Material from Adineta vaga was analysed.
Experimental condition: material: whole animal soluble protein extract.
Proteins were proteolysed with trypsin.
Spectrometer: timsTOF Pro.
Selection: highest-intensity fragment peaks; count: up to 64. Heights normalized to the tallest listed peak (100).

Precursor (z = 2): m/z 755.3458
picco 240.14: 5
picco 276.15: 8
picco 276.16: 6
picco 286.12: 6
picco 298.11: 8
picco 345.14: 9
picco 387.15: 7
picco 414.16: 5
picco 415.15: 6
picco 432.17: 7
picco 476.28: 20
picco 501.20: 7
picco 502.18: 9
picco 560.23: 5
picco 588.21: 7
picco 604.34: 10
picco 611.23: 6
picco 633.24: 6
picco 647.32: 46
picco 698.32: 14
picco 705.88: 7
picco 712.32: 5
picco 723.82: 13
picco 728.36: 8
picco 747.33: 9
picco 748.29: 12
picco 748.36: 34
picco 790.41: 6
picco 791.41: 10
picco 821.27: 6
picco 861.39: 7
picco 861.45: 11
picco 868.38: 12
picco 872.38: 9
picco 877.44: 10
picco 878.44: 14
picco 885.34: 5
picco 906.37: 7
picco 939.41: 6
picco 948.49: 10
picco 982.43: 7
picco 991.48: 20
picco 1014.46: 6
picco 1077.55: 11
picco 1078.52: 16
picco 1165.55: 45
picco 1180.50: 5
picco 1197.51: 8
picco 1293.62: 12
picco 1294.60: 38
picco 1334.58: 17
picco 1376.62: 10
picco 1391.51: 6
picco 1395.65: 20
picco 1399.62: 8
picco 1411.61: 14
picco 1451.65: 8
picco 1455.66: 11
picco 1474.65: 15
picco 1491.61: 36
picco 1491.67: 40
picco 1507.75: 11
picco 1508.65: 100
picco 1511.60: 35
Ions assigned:
276.16  y2
476.28  y4
604.34  y5
790.41  y6
877.44  y7
991.48  y8
1078.52  y9
1165.55  y10
1294.60  y11
1395.65  y12
698.32  y12²⁺
345.14  b3
432.17  b4
633.24  b6
906.37  b8
414.16  b4-H2O
415.15  b4-NH3
501.20  b5-H2O
502.18  b5-NH3
Call: NTESSNSWQTVEK
Assignment confidence: 99%
Precursor mass error: +1.8 ppm; Bonds covered: 10 of 12; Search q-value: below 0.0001; Measured neutral mass: 1508.677 Da; Residues whose order the peaks leave open: T10-V11, E12-K13